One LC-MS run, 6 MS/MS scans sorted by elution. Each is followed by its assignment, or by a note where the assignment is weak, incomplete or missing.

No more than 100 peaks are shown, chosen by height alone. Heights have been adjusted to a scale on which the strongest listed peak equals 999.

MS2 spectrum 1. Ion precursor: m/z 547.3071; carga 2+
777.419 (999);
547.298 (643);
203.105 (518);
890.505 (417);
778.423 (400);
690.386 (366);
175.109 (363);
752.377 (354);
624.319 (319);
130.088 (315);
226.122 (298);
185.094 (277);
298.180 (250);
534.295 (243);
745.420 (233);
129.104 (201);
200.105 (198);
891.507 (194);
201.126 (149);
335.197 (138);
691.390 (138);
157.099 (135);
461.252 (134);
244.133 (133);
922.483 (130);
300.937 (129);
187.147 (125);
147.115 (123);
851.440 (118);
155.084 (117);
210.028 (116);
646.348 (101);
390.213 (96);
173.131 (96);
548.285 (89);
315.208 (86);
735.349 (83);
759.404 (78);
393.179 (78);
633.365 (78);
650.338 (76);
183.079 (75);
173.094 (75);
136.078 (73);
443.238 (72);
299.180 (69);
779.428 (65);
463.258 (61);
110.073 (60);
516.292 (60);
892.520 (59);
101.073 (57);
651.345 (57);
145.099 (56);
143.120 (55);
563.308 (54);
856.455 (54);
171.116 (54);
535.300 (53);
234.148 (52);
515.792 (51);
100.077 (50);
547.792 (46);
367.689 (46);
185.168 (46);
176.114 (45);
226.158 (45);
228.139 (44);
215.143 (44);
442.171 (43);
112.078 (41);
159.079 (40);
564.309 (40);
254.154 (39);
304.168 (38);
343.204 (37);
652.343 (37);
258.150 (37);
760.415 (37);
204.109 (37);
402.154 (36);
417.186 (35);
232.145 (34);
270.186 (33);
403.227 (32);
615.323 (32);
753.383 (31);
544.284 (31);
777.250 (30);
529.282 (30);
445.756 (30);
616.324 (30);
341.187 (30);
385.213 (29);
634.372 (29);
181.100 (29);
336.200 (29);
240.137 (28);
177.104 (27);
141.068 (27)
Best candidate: TTISGVAQTSK selected as M+1
Match probability: 99%
Share of listed intensity explained: 60% | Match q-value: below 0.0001 | Source protein: Aminopeptidase (KII88_07135, A0AB35G084) | Protein's organism: Leuconostoc gelidum | Stretches of unproven order: none
Peak assignments: y8 at 777.419, b2 at 203.105, y9 at 890.505, y8 M+1 at 778.423, y7 at 690.386, a2 at 175.109, y1-NH3 at 130.088, internal-SGV-H2O at 226.122, b2-H2O at 185.094, b3-H2O at 298.180, y5 at 534.295, y1-H2O at 129.104, internal-AQ at 200.105, y9 M+1 at 891.507, internal-IS at 201.126, y3 at 335.197, y7 M+1 at 691.390, internal-GV at 157.099, internal-SGV at 244.133, internal-TI-CO at 187.147, y1 at 147.115, internal-IS-CO at 173.131, y8-H2O at 759.404, y6 at 633.365, b3-H2O M+1 at 299.180, y8 M+2 at 779.428, y4 at 463.258, imm(Q) at 101.073, internal-VA-CO at 143.120, internal-VA at 171.116, y5 M+1 at 535.300, y2 at 234.148, a2 M+1 at 176.114, internal-GVA at 228.139, internal-TI at 215.143, internal-ISG at 258.150, b2 M+1 at 204.109, b4 at 403.227, y9++ at 445.756, b4-H2O at 385.213, y6 M+1 at 634.372, y3 M+1 at 336.200, internal-ISG-H2O at 240.137

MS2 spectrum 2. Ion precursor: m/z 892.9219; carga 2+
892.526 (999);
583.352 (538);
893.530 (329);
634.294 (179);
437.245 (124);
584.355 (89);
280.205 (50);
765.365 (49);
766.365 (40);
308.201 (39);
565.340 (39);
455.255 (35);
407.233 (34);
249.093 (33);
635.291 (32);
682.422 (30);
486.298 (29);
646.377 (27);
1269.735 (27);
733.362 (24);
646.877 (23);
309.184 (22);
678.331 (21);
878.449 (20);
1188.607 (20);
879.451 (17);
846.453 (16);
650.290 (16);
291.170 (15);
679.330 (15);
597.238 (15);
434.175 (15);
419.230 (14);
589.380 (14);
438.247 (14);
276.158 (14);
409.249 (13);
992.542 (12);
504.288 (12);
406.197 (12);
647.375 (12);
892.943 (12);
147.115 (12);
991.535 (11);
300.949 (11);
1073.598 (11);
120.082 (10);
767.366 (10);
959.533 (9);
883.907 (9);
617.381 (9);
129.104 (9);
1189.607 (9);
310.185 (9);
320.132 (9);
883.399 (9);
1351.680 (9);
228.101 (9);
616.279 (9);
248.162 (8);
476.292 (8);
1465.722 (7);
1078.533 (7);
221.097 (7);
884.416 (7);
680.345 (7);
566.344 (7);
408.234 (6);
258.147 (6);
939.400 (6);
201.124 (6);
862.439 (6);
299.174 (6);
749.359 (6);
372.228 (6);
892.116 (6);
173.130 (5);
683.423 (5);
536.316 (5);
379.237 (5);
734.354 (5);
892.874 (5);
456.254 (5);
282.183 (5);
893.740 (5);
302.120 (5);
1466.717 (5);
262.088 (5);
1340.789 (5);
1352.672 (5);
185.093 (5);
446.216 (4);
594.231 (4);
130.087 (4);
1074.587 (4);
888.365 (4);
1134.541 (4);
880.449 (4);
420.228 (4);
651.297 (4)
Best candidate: M(ox)TANYNN(deam)ILVPMDGSK
Match probability: 50%
Not ruled out: M(ox)TANYN(deam)NILVPMDGSK (50%)
Source protein: Universal stress protein (KII88_08655, A0AB35G1F1) | Protein's organism: Leuconostoc gelidum
Peak assignments, assuming the first: y6 at 634.294, b2 at 249.093, y7 at 733.362, y11 at 1188.607, y8 at 846.453, y3 at 291.170, b5 at 597.238, b4 at 434.175, y4 at 406.197, y1 at 147.115, y9 at 959.533, y1-H2O at 129.104, y11 M+1 at 1189.607, b3 at 320.132, y12 at 1351.680, y6-H2O at 616.279, y13 at 1465.722, a2 at 221.097, b8 at 939.400, internal-NN(deam)IL at 456.254, b3-H2O at 302.120, y13 M+1 at 1466.717, b2-CH4SO at 185.093, y1-NH3 at 130.087, b10-NH3 at 1134.541

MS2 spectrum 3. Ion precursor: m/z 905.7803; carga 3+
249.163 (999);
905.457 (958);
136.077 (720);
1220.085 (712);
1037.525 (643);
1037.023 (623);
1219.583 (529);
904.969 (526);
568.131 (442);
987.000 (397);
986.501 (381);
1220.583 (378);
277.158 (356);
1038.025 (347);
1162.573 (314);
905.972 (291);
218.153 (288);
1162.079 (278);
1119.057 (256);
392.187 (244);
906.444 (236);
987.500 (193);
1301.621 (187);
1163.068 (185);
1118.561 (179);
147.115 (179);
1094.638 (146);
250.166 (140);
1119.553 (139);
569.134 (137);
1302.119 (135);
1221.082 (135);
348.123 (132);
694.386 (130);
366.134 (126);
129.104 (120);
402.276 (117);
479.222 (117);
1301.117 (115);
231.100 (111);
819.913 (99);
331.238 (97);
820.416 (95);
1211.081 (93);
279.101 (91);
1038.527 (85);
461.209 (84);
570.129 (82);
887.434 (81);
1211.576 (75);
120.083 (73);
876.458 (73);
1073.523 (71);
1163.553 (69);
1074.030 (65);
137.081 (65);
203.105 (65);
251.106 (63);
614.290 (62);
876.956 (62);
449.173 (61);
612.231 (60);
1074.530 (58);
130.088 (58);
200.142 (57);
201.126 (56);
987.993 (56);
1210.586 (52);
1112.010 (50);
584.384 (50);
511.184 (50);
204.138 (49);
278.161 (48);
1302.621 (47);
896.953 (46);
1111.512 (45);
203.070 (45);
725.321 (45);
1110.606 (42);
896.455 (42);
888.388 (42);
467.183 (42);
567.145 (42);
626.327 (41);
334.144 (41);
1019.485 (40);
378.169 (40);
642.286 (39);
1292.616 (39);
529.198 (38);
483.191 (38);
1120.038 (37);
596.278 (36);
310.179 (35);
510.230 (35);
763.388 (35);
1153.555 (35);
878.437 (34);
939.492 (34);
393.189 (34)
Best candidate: IYDSYTYGLNSETERLDYEAIAK selected as M+1
Match probability: 99%
Share of listed intensity explained: 74% | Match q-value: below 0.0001 | Source protein: Serine hydroxymethyltransferase (glyA, A0AB35G0V5) | Protein's organism: Leuconostoc gelidum | Stretches of unproven order: Y7-G8, N10-D17, Y18-E19
Peak assignments: a2 at 249.163, imm(Y) at 136.077, y21++ M+1 at 1220.085, y18++ M+1 at 1037.525, y18++ at 1037.023, y21++ at 1219.583, y17++ M+1 at 987.000, y17++ at 986.501, y21++ M+2 at 1220.583, b2 at 277.158, y18++ M+2 at 1038.025, y20++ M+1 at 1162.573, y2 at 218.153, y20++ at 1162.079, y19++ M+1 at 1119.057, b3 at 392.187, y17++ M+2 at 987.500, y22++ M+1 at 1301.621, y20++ M+2 at 1163.068, y19++ at 1118.561, y1 at 147.115, a2 M+1 at 250.166, y19++ M+2 at 1119.553, y22++ M+2 at 1302.119, y21++ M+3 at 1221.082, internal-YDS-H2O at 348.123, y6 at 694.386, internal-YDS at 366.134, y1-H2O at 129.104, y4 at 402.276, b4 at 479.222, y22++ at 1301.117, internal-ET at 231.100, y14++ at 819.913, y3 at 331.238, y14++ M+1 at 820.416, y21-NH3++ at 1211.081, internal-YD at 279.101, y18++ M+3 at 1038.527, b4-H2O at 461.209, y21-NH3++ M+1 at 1211.576, y15++ at 876.458, imm(Y) M+1 at 137.081, internal-ET-CO at 203.105, internal-SY at 251.106, a5 at 614.290, y15++ M+1 at 876.956, y1-NH3 at 130.088, y2-H2O at 200.142, y2-NH3 at 201.126, y21-H2O++ at 1210.586, b2 M+1 at 278.161, y22++ M+3 at 1302.621, y16-NH3++ M+1 at 896.953, internal-DS at 203.070, b6-H2O at 725.321, y16-NH3++ at 896.455, b7-H2O at 888.388, internal-DSYT at 467.183, b5 at 642.286, y22-NH3++ at 1292.616, internal-YDSY at 529.198, y20-NH3++ at 1153.555, b3 M+1 at 393.189

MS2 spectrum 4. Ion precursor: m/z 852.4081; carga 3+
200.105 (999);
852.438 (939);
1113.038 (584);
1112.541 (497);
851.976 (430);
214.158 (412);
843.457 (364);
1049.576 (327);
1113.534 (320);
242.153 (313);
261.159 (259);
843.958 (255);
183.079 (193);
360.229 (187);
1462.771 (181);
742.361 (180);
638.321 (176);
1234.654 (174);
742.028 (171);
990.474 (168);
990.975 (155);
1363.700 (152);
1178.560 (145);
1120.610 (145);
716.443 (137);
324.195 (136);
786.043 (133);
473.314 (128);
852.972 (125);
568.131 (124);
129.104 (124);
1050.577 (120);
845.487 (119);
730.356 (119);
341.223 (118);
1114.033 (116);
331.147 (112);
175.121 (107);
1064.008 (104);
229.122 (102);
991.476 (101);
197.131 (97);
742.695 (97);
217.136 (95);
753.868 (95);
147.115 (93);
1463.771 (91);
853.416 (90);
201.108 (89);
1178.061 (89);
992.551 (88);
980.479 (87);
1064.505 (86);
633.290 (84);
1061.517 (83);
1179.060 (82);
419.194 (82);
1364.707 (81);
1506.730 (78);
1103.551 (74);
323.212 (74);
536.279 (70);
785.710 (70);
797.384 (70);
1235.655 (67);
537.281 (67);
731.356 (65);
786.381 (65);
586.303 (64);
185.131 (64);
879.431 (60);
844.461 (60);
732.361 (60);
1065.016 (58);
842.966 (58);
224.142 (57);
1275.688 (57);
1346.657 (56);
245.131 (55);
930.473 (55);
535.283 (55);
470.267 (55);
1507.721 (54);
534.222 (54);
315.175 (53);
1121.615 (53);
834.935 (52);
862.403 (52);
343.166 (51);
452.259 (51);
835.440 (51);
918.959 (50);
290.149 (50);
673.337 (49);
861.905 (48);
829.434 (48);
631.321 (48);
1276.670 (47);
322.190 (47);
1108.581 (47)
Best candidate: AQMPFGSIESPADDKTFVVDEDR selected as M+1
Match probability: 99%
Share of listed intensity explained: 41% | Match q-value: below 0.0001 | Source protein: Nitroreductase family protein (KII88_07520, A0AB35G0W0) | Protein's organism: Leuconostoc gelidum | Stretches of unproven order: A1-Q2, G6-I8, P11-D14, F17-V18
Peak assignments: b2 at 200.105, y20++ M+1 at 1113.038, y20++ at 1112.541, y20++ M+2 at 1113.534, b2-NH3 at 183.079, y20+++ M+1 at 742.361, y20+++ at 742.028, y18++ at 990.474, y18++ M+1 at 990.975, y21++ M+1 at 1178.560, y21+++ M+1 at 786.043, y20++ M+3 at 1114.033, b3 at 331.147, y1 at 175.121, y19++ at 1064.008, y18++ M+2 at 991.476, y20+++ M+2 at 742.695, y13++ at 753.868, b2 M+1 at 201.108, y21++ at 1178.061, y8 at 980.479, y19++ M+1 at 1064.505, y5 at 633.290, y21++ M+2 at 1179.060, y3 at 419.194, y13 at 1506.730, y21+++ at 785.710, y14++ at 797.384, y21+++ M+2 at 786.381, y7 at 879.431, y19++ M+2 at 1065.016, y13 M+1 at 1507.721, y4 at 534.222, y15++ M+1 at 862.403, y2 at 290.149, y15++ at 861.905, internal-PFGSIE at 631.321, y9 at 1108.581

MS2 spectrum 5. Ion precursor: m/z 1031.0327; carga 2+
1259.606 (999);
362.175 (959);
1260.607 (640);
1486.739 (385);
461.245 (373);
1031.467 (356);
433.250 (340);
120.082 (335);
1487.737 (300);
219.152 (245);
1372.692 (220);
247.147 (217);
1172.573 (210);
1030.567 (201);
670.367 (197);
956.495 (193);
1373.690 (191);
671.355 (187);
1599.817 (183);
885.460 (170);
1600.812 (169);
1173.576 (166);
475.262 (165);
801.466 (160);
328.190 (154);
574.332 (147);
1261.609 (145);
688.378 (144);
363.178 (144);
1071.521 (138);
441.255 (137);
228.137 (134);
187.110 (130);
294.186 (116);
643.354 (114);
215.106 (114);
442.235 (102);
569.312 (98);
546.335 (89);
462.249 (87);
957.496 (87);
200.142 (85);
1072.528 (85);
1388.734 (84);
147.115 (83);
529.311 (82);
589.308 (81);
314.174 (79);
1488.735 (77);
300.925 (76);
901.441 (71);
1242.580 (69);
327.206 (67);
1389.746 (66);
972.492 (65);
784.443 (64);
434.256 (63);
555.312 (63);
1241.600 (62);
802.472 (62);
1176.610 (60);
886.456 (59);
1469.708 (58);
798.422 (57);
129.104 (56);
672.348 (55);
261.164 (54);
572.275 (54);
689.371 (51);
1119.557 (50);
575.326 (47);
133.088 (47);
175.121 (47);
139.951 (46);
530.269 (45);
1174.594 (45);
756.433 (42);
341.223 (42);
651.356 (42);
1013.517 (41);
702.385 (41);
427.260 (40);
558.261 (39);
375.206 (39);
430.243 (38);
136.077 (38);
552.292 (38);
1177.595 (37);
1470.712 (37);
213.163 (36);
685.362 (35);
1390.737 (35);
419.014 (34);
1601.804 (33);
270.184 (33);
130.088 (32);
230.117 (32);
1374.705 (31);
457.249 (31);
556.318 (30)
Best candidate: FVDVLNISTDASQTQFFK selected as M+1
Match probability: 99%
Share of listed intensity explained: 80% | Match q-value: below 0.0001 | Source protein: DNA polymerase III polC-type (KII88_07480, A0AB35G0L3) | Protein's organism: Leuconostoc gelidum | Stretches of unproven order: F1-V2
Peak assignments: y11 at 1259.606, b3 at 362.175, y11 M+1 at 1260.607, y13 at 1486.739, b4 at 461.245, a4 at 433.250, imm(F) at 120.082, y13 M+1 at 1487.737, a2 at 219.152, y12 at 1372.692, b2 at 247.147, y10 at 1172.573, y5 at 670.367, y8 at 956.495, y12 M+1 at 1373.690, b6-NH3 at 671.355, y14 at 1599.817, y7 at 885.460, y14 M+1 at 1600.812, y10 M+1 at 1173.576, b7 at 801.466, internal-DVL at 328.190, b5 at 574.332, y11 M+2 at 1261.609, b6 at 688.378, b3 M+1 at 363.178, y9 at 1071.521, y3 at 441.255, internal-LN at 228.137, internal-VD-CO at 187.110, y2 at 294.186, internal-VD at 215.106, internal-DVLN at 442.235, y4 at 569.312, a5 at 546.335, b4 M+1 at 462.249, y8 M+1 at 957.496, internal-LN-CO at 200.142, y9 M+1 at 1072.528, y1 at 147.115, internal-VDV at 314.174, y13 M+2 at 1488.735, y11-NH3 at 1242.580, internal-VLN at 327.206, b7-NH3 at 784.443, a4 M+1 at 434.256, y11-H2O at 1241.600, b7 M+1 at 802.472, y7 M+1 at 886.456, y13-NH3 at 1469.708, y6 at 798.422, y1-H2O at 129.104, internal-LNI at 341.223, internal-VDVL at 427.260, y4-NH3 at 552.292, y13-NH3 M+1 at 1470.712, internal-VL at 213.163, y14 M+2 at 1601.804, y1-NH3 at 130.088, internal-QT at 230.117, y12 M+2 at 1374.705

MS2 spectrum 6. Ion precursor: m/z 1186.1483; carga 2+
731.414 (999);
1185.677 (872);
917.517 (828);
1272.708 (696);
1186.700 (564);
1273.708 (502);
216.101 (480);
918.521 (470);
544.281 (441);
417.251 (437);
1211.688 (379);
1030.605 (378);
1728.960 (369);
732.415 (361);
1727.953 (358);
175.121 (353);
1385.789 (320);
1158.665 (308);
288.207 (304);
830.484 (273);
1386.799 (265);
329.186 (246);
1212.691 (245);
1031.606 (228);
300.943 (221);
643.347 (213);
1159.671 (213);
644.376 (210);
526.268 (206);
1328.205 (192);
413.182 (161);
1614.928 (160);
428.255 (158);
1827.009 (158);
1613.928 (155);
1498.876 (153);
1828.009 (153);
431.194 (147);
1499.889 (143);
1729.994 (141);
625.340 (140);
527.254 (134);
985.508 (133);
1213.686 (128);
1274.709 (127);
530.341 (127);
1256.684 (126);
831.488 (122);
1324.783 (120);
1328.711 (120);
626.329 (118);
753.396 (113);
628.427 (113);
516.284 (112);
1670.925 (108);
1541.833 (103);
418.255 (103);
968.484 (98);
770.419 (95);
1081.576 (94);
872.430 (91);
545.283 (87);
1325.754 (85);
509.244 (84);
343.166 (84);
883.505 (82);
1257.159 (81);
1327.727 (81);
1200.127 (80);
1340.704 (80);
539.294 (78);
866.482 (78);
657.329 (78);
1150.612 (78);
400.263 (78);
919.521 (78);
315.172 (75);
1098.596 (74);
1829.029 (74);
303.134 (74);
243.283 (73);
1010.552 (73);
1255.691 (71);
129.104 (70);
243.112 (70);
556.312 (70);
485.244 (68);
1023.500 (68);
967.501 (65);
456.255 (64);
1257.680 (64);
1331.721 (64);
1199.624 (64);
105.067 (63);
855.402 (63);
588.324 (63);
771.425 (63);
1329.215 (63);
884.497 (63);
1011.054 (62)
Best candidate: SQSQLVNDLINQLSVSNIEIR selected as M+1
Match probability: 99%
Share of listed intensity explained: 69% | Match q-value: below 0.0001 | Stretches of unproven order: S1-Q2, N7-D8
Peak assignments: y6 at 731.414, y8 at 917.517, y11 at 1272.708, y11 M+1 at 1273.708, b2 at 216.101, y8 M+1 at 918.521, b5 at 544.281, y3 at 417.251, y9 at 1030.605, y15 M+1 at 1728.960, y6 M+1 at 732.415, y15 at 1727.953, y1 at 175.121, y12 at 1385.789, y10 at 1158.665, y2 at 288.207, y7 at 830.484, y12 M+1 at 1386.799, internal-SQL at 329.186, y9 M+1 at 1031.606, b6 at 643.347, y10 M+1 at 1159.671, y5 at 644.376, b5-H2O at 526.268, b4-H2O at 413.182, internal-SQLV at 428.255, y16 at 1827.009, y13 at 1498.876, y16 M+1 at 1828.009, b4 at 431.194, y13 M+1 at 1499.889, b6-H2O at 625.340, b5-NH3 at 527.254, b9 at 985.508, y11 M+2 at 1274.709, y4 at 530.341, y11-NH3 M+1 at 1256.684, y7 M+1 at 831.488, b6-NH3 at 626.329, a5 at 516.284, y3 M+1 at 418.255, b9-NH3 at 968.484, b10-NH3 at 1081.576, b8 at 872.430, b5 M+1 at 545.283, internal-NDL at 343.166, b12 at 1340.704, y8 M+2 at 919.521, internal-SNI at 315.172, b10 at 1098.596, b3 at 303.134, y11-NH3 at 1255.691, internal-NQ at 243.112, b9-H2O at 967.501, y11-NH3 M+2 at 1257.680, b8-NH3 at 855.402

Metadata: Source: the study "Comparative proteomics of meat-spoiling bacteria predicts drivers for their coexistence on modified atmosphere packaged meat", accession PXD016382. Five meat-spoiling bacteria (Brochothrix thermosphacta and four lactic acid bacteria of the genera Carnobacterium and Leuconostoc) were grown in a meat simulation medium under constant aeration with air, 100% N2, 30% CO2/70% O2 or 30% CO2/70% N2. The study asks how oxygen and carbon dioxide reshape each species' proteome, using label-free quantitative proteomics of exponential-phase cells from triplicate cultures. Proteolysis: trypsin. Mass spectrometer Q Exactive HF-X, fragmentation HCD.